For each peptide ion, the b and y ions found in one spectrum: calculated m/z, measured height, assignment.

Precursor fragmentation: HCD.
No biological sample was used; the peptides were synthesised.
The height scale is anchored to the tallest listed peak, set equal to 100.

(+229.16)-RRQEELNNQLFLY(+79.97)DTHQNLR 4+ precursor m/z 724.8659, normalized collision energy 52
175.1190[69] y1
267.1627[9] b4^3
271.6898[6] b2^2
288.2030[22] y2
295.1509[3] y7^3
310.1769[29] b5^3
334.1854[15] y5^2
335.7191[5] b3^2
347.8716[3] b6^3
384.7092[2] y6^2
385.8859[18] b7^3
386.2713[5] b1
400.2404[32] b4^2
402.2459[32] y3
423.9002[41] b8^3
464.7617[54] b5^2
521.3038[19] b6^2
530.3045[58] y4
542.3724[4] b2
578.3253[56] b7^2
635.3467[100] b8^2
667.3634[19] y5
699.3760[25] b9^2
755.9180[3] b10^2
768.4111[23] y6
1269.6862[3] b8

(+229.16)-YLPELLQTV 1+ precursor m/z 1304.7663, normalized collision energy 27
347.1925[2] y3
393.2336[25] b1
506.3176[100] b2
573.3607[2] y5
603.3704[3] b3
732.4130[40] b4
799.4560[48] y7
845.4970[68] b5
912.5400[17] y8
958.5811[80] b6
1086.6396[68] b7
1187.6874[36] b8

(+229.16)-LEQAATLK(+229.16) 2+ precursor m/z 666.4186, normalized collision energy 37
343.2543[45] b1
376.2757[100] y1
472.2969[53] b2
489.3598[22] y2
590.4075[31] y3
600.3555[33] b3
661.4446[32] y4
671.3926[35] b4
732.4817[23] y5
742.4297[33] b5
843.4774[29] b6
860.5403[32] y6
956.5614[16] b7
989.5829[35] y7

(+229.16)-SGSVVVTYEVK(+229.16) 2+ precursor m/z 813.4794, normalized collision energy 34
317.2022[36] b1
374.2237[10] b2
376.2757[100] y1
461.2557[46] b3
475.3441[68] y2
560.3242[81] b4
604.3867[35] y3
659.3926[100] b5
758.4610[92] b6
767.4501[41] y4
859.5087[47] b7
868.4977[90] y5
967.5662[55] y6
1022.5720[14] b8
1066.6345[37] y7
1151.6146[47] b9
1250.6830[28] b10
1252.7350[13] y9
1309.7565[16] y10

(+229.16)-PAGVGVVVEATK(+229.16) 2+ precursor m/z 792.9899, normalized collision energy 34
327.2230[4] b1
376.2757[71] y1
398.2601[57] b2
455.2816[90] b3
477.3234[43] y2
548.3605[66] y3
554.3500[59] b4
611.3714[92] b5
677.4031[40] y4
710.4398[100] b6
776.4716[43] y5
809.5082[77] b7
875.5400[38] y6
908.5767[38] b8
974.6083[8] y7
1031.6299[45] y8
1037.6193[44] b9
1108.6564[18] b10
1130.6982[8] y9
1187.7197[19] y10
1209.7041[9] b11
1258.7568[7] y11

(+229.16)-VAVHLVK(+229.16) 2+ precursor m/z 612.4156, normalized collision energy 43
318.7052[5] b4^2
329.2386[58] b1
363.2472[6] y4^2
376.2757[62] y1
400.2757[100] b2
475.3441[58] y2
499.3441[64] b3
588.4282[40] y3
636.4031[42] b4
725.4871[30] y4
749.4871[17] b5
824.5555[6] y5
848.5555[7] b6
895.5927[10] y6

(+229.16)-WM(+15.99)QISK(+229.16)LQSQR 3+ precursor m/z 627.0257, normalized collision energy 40
175.1190[100] y1
303.1775[14] y2
390.2096[24] y3
416.2495[59] b1
494.8087[24] y6^2
518.2681[22] y4
538.3247[21] y7^2
563.2849[13] b2
594.8668[17] y8^2
624.8624[14] b6^2
631.3522[25] y5
658.8960[29] y9^2
681.4044[5] b7^2
691.3435[11] b3
732.4137[3] y10^2
745.4337[6] b8^2
788.9497[5] b9^2
804.4276[5] b4
891.4596[3] b5
988.6101[10] y6
1075.6421[32] y7
1188.7262[14] y8
1316.7848[8] y9

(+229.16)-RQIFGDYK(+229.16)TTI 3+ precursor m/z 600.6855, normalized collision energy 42
132.1019[12] y1
193.6393[10] b1^2
233.1496[14] y2
257.6686[21] b2^2
314.2106[8] b3^2
386.2713[23] b1
387.7448[5] b4^2
416.2556[4] b5^2
473.7690[100] b6^2
555.3007[7] b7^2
627.4139[6] b3
691.4551[9] y4
733.9296[7] b8^2
831.5038[3] b5
854.5185[13] y5
946.5308[29] b6
969.5454[3] y6
1026.5669[8] y7
1109.5941[9] b7
1173.6353[4] y8

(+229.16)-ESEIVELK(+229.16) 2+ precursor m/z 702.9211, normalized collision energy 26
359.2128[72] b1
376.2757[90] y1
446.2448[29] b2
489.3598[88] y2
575.2874[93] b3
618.4024[73] y3
688.3715[93] b4
717.4708[92] y4
787.4399[59] b5
830.5549[63] y5
916.4825[100] b6
959.5975[21] y6
1029.5665[48] b7
1046.6295[78] y7